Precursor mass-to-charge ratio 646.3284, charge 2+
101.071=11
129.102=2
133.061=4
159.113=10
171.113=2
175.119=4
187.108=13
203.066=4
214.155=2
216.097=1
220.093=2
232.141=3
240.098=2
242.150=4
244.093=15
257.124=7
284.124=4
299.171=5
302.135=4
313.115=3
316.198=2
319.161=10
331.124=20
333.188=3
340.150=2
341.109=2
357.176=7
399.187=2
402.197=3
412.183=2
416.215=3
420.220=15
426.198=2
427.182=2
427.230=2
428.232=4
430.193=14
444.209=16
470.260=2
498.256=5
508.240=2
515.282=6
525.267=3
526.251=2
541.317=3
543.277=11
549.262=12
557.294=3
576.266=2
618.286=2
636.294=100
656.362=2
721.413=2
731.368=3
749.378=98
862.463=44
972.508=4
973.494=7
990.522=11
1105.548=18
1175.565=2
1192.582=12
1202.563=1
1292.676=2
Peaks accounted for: 101.071 immonium Q | 159.113 a2 | 175.119 y1 | 187.108 b2 | 203.066 internal SD | 214.155 internal QL-CO | 216.097 internal DQ-CO | 232.141 y2 | 242.150 internal QL | 244.093 internal DQ | 284.124 b3-H2O | 302.135 b3 | 313.115 internal SDQ-H2O | 331.124 internal SDQ | 333.188 y3 | 357.176 internal DQL | 402.197 a4 | 412.183 b4-H2O | 420.220 y4 | 430.193 b4 | 444.209 internal SDQL | 470.260 internal DQLI | 515.282 a5 | 525.267 b5-H2O | 526.251 b5-NH3 | 543.277 b5 | 549.262 y5 | 618.286 y6-H2O | 636.294 y6 | 656.362 b6 | 731.368 y7-H2O | 749.378 y7 | 862.463 y8 | 972.508 y9-H2O | 973.494 y9-NH3 | 990.522 y9 | 1105.548 y10 | 1192.582 y11
Rank 1: VSDQLISESTGR
Confidence: 99%
Precursor error: +0.5 ppm; Explained intensity: 87%; Bond coverage: 11 of 11; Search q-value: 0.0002; Organism: Nitrososphaera viennensis; Precursor neutral mass: 1290.642 Da

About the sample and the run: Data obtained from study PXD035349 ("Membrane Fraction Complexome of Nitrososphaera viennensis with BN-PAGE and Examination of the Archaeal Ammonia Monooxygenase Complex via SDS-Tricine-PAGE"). Organism(s): Nitrososphaera viennensis EN76. Sample conditions: strain: EN76; material: membrane fraction; medium: freshwater medium with ammonium chloride and pyruvate; setting: continuous bioreactor culture; extract: n-dodecyl-beta-D-maltoside solubilised membrane proteins, gel bands. Protease for the digest: trypsin. MS/MS acquired on Q Exactive HF. The peak lists were processed by MaxQuant, which moves fragments of known charge to their 1+ m/z.